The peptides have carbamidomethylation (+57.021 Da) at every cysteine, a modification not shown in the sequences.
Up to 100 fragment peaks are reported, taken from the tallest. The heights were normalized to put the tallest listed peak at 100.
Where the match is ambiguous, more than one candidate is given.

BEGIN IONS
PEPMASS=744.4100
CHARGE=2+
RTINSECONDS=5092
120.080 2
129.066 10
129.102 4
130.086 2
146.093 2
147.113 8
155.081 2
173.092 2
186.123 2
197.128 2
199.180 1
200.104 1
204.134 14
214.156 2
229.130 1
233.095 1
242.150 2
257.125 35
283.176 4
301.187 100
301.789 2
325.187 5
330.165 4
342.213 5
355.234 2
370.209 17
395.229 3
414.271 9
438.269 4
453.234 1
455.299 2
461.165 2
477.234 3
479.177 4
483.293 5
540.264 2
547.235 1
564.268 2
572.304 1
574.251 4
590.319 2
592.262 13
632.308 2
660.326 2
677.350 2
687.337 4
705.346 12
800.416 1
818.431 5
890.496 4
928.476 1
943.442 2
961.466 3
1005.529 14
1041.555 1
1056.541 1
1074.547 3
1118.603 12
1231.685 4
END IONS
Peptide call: GAQLIDFSELIPGK, probability 0.99
Formula: C68H110N16O21
Monoisotopic mass: 1486.8031 Da
Matched intensity: 78%
Bonds covered: 10 of 13
From protein: arginine--tRNA ligase (SMACR_08028, A0A8S8ZRE2)
Protein positions: 435-448
Observed mass: 1486.805 Da
Order taken from the database: G1-A2, F7-E9
Ion assignments: 120.080 immonium F | 129.066 b2 | 129.102 y1-H2O | 130.086 y1-NH3 | 147.113 y1 | 155.081 int PG | 186.123 y2-H2O | 200.104 int AQ | 204.134 y2 | 214.156 int QL-CO | 229.130 a3 | 242.150 int QL | 257.125 b3 | 283.176 y3-H2O | 301.187 y3 | 330.165 int SEL | 342.213 a4 | 355.234 int QLI | 370.209 b4 | 414.271 y4 | 455.299 a5 | 477.234 int FSEL | 479.177 int DFSE | 483.293 b5 | 890.496 y8 | 961.466 b9 | 1005.529 y9 | 1056.541 b10-H2O | 1074.547 b10 | 1118.603 y10 | 1231.685 y11

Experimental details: Sample: Sordaria macrospora. Sample details: strain: R19027 (wild type); genotype: wild type; genome: PRJNA391581; material: mycelium; time: 7 days; medium: BMM liquid medium; method: trypsin digestion, pH 8. Peptides were produced with trypsin as the protease.